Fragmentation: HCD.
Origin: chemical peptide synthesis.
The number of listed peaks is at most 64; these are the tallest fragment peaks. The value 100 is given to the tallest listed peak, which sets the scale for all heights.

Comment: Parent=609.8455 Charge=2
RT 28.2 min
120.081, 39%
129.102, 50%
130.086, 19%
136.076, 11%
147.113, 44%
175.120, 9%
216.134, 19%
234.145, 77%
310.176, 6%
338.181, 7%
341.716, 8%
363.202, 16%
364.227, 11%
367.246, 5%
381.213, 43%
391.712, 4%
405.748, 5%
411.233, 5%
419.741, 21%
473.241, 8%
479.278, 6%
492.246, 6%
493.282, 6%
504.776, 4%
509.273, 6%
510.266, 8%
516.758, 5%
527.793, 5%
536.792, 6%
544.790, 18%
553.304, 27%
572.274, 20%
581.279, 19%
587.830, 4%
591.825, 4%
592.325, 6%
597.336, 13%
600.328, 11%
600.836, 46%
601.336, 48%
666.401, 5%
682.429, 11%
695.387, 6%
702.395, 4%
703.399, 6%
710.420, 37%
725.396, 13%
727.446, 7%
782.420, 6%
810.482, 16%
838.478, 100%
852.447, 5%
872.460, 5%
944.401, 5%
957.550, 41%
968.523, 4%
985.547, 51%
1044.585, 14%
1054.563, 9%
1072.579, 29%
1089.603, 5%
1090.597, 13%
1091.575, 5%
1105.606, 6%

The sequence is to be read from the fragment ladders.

The 2+ precursor ion, m/z 609.8455, has neutral mass 1217.676 Da.

y series, read from the C-terminus, starting from water plus a proton (19.018):
y1 147.113: +128.095 = K
y2 234.145: +87.032 = S
y3 381.213: +147.068 = F
y4 509.273: +128.060 = Q
y ion 852.447: +343.174 = residues not identified by this step
y ion 1105.606: +253.159 = possibly P + R (order not shown)
MH+ exceeds the last y ion by 113.08, corresponding to L/I

b series from the N-terminal end, starting value H+ (1.007):
b ion 367.246: +366.239 = residues not identified by this step
b ion 597.336: +230.090 = possibly E + T, or M + V (order not shown)
b ion 710.420: +113.084 = L/I
b ion 838.478: +128.058 = Q
b ion 985.547: +147.069 = F
b ion 1072.579: +87.032 = S
From the final b ion to the full peptide (MH+, water subtracted): 128.09 = K

The steps fix L[253.159 Da][230.090 Da]LQFSK, where a mass stands for residues that they leave open. L = Leu or Ile.

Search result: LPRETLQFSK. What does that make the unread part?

PR weighs 253.154, for the gap of 253.159.
ET weighs 230.090, for the gap of 230.090.
Its calculated mass is 1217.677 Da, and the precursor gives 1217.676.

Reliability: near certain, 99%
Assigned peaks:
120.081 → imm. F
129.102 → y1-H2O
130.086 → y1-NH3
147.113 → y1
216.134 → y2-H2O
234.145 → y2
363.202 → y3-H2O
367.246 → b3
381.213 → y3
411.233 → b7-NH3^2
419.741 → b7^2
492.246 → y4-NH3
493.282 → b8^2
504.776 → y8^2
509.273 → y4
527.793 → b9-H2O^2
536.792 → b9^2
544.790 → y9-NH3^2
553.304 → y9^2
597.336 → b5
600.836 → precursor-H2O^2
601.336 → precursor-NH3^2
682.429 → a6
710.420 → b6
725.396 → internal PRETLQ
810.482 → a7
838.478 → b7
852.447 → y7
957.550 → a8
968.523 → b8-NH3
985.547 → b8
1044.585 → a9
1054.563 → b9-H2O
1072.579 → b9
1105.606 → y9